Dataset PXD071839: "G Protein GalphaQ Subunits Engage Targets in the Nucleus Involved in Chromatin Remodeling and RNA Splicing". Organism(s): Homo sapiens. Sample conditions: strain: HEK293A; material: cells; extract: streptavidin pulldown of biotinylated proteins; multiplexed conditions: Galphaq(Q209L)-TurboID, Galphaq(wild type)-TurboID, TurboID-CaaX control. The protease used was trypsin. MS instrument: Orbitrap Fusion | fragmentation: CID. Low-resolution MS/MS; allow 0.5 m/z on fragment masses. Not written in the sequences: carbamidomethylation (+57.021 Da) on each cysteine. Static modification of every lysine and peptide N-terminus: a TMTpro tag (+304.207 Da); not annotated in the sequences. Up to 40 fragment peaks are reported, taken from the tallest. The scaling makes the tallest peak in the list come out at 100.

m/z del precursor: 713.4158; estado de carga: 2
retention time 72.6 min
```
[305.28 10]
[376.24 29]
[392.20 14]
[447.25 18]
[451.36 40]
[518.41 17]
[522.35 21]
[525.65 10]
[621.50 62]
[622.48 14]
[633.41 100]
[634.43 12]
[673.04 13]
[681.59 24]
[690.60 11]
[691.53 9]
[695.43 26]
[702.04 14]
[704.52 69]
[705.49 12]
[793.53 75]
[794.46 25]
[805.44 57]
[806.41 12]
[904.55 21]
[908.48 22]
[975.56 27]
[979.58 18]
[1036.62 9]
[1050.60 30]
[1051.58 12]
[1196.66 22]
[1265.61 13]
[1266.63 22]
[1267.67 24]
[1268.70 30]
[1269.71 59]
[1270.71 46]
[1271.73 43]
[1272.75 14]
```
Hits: {"AAAN[+0.9840]GDVAK": "confident"}
Modified residues: deamidation on N4
Molecular formula: C49[13C]14H106N12[15N]4O20
Precursor mass error: +3.5 ppm
Matched intensity: 62%
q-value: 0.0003
Source protein: E3 ubiquitin-protein ligase MIB1 (MIB1, Q86YT6)
Location: 438-446
Organism: Homo sapiens
Residues the ladder does not order: G5-D6
Assigned peaks: 451.36 (y1); 522.35 (y2); 621.50 (y3); 793.53 (y5); 908.48 (y6); 979.58 (y7); 1050.60 (y8); 376.24 (b1); 447.25 (b2); 518.41 (b3); 633.41 (b4); 805.44 (b6); 904.55 (b7); 975.56 (b8); 704.52 (precursor-H2O++); 622.48 (y3 iso1); 634.43 (b4 iso1); 794.46 (y5 iso1); 806.41 (b6 iso1); 1051.58 (y8 iso1)